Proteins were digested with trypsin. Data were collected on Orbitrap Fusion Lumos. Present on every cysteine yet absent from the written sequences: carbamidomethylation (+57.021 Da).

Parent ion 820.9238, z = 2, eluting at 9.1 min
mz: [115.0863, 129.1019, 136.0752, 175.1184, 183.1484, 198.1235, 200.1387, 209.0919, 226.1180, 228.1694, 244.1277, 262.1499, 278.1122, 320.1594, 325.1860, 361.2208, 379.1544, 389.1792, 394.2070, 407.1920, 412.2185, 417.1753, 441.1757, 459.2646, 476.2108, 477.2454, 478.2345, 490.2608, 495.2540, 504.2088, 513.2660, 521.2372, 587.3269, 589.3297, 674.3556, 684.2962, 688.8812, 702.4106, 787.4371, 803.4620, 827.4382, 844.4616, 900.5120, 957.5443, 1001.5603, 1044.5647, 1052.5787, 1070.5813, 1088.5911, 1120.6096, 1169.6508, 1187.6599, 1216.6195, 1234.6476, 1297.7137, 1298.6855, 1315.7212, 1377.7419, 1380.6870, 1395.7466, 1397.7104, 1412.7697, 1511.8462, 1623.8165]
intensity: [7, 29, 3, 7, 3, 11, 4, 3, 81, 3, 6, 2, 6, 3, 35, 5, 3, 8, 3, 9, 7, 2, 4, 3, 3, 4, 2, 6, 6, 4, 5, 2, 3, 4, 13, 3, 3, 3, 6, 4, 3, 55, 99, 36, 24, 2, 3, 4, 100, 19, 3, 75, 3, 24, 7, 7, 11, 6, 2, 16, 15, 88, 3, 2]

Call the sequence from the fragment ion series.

Precursor m/z = 820.9238, charge = 2+, neutral mass = 1639.833 Da.

With water plus a proton (19.018) as the starting point, the y ladder from the C-terminus reads:
y1 175.1184: +156.1006 = R
y(n) 459.2646: +284.1462 = perhaps F + H, or Q + R (order unknown)
y(n) 587.3269: +128.0623 = Q
y(n) 674.3556: +87.0287 = S
y(n) 787.4371: +113.0815 = L/I
y(n) 844.4616: +57.0245 = G
y(n) 957.5443: +113.0827 = L/I
y(n) 1120.6096: +163.0653 = Y
y(n) 1234.6476: +114.0380 = N
y(n) 1397.7104: +163.0628 = Y
From the end of the y ladder to the whole peptide (MH+): 243.13 = perhaps D + K, or R + S (order unknown)

b series, reading in from the N-terminus, initial value a proton (1.007):
b2 244.1277: +243.1204 = perhaps D + K, or G + W, or R + S (order unknown)
b3 407.1920: +163.0643 = Y
b4 521.2372: +114.0452 = N
b5 684.2962: +163.0590 = Y

What the steps support is (243.1204 Da)YNYLGLSQ(284.1462 Da)R; they leave the rest open. Each L may be isoleucine.

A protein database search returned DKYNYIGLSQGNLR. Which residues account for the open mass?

DK weighs 243.122, for the gap of 243.1204.
GNL weighs 284.148, for the gap of 284.1462.
Whole peptide: calculated 1639.832 Da, measured 1639.833.

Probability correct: 99%
What each peak is: 226.1180 b2-H2O, 844.4616 y8, 957.5443 y9, 1234.6476 y11, 1120.6096 y10, 1397.7104 y12, 674.3556 y6, 407.1920 b3, 389.1792 b3-H2O, 175.1184 y1, 787.4371 y7, 244.1277 b2, 504.2088 b4-NH3, 441.1757 int YNY, 136.0752 imm Y, 684.2962 b5, 459.2646 y4, 587.3269 y5, 827.4382 y8-NH3, 1380.6870 y12-NH3, 521.2372 b4